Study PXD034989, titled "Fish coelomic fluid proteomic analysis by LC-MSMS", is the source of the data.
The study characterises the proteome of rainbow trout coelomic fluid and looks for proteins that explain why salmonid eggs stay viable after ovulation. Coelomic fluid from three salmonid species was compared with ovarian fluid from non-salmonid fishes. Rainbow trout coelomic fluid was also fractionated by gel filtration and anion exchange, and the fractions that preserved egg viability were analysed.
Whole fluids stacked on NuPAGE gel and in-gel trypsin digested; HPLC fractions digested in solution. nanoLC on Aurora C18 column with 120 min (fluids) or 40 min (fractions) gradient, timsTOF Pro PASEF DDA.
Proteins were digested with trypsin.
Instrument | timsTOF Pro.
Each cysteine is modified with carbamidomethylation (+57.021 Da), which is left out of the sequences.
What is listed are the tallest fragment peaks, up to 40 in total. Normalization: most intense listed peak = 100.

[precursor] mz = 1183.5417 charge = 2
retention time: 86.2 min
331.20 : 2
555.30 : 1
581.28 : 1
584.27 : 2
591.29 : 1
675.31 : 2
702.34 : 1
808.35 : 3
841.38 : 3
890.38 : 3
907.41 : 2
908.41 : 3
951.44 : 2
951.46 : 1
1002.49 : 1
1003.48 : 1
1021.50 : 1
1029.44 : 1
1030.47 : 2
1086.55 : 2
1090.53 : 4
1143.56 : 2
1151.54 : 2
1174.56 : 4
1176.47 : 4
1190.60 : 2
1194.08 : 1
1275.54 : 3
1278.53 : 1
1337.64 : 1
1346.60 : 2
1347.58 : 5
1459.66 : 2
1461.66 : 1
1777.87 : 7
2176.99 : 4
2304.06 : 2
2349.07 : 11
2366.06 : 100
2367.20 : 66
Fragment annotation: {"331.20": "y3", "675.31": "b6-H2O", "808.35": "b7", "841.38": "y7", "890.38": "b8-NH3", "907.41": "b8", "1002.49": "b9-H2O", "1003.48": "b9-NH3", "1029.44": "y9", "1151.54": "p-CH4SO 2+", "1174.56": "p-H2O 2+", "1176.47": "y10", "1190.60": "b11", "1275.54": "y11", "1337.64": "b12", "1346.60": "y12", "1459.66": "y13", "2366.06": "p"}
Match: TSYNLNDVLAVM(ox)GMTDM(ox)FGVR
Confidence: 85%
Modified residues: oxidation on M12 and oxidation on M17
Molecular formula: C100H160N26O34S3
Monoisotopic mass: 2365.0752 Da
Matched intensity: 53%
Order not shown by the fragments: T1-D7, G13-M14, T15-F18, G19-R21